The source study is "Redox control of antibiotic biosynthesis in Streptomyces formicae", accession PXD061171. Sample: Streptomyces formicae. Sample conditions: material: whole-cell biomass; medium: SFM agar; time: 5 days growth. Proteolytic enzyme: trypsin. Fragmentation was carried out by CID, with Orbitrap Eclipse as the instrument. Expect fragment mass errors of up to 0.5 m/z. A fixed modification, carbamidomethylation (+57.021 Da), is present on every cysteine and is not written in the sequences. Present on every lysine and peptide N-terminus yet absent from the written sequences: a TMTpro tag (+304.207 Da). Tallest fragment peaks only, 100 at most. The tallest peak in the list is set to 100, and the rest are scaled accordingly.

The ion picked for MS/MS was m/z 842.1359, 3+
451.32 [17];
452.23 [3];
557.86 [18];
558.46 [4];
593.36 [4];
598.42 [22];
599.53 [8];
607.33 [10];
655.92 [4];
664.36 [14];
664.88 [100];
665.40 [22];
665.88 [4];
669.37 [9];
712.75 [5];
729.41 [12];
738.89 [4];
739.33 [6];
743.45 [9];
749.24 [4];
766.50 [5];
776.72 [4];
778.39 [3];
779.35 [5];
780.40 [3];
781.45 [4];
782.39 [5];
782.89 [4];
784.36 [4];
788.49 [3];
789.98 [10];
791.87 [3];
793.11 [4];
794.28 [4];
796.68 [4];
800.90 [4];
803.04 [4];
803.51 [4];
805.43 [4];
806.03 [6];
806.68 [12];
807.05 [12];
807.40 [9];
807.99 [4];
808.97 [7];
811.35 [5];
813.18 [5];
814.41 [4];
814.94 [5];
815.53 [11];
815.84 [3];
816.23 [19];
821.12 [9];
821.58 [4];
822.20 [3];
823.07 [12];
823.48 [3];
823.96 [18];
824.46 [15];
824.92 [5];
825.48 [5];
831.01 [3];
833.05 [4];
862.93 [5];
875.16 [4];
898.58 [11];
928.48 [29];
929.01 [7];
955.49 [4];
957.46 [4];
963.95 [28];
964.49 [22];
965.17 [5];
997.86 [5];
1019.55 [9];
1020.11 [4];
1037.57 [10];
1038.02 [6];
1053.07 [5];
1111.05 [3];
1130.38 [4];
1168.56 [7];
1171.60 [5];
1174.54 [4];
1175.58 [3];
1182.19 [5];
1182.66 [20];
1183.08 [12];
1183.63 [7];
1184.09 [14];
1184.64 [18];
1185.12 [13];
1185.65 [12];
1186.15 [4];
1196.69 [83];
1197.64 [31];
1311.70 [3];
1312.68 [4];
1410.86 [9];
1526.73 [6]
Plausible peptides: {"DFKDVDPAALDLELAQR": "almost certain, 99%"}
Formula: C100[13C]14H184N24[15N]4O35
Intensity explained: 33%
Source protein: TldE/PmbA family protein, Actinobacterial subgroup (KY5_1722, A0A291Q4N7)
Position in protein: 198-214
Protein's organism: Streptomyces formicae
Residues whose order the peaks leave open: F2-D4, P7-A9, L10-D11, L12-E13, L14-R17
Peak labels: 729.41 = y6; 957.46 = y8; 1196.69 = y11; 1410.86 = y13; 1053.07 = y16(2+); 557.86 = b4(2+); 607.33 = b5(2+); 664.88 = b6(2+); 898.58 = b11(2+); 1019.55 = b13(2+); 598.42 = y5-H2O or b5-H2O(2+); 1197.64 = y11 M+1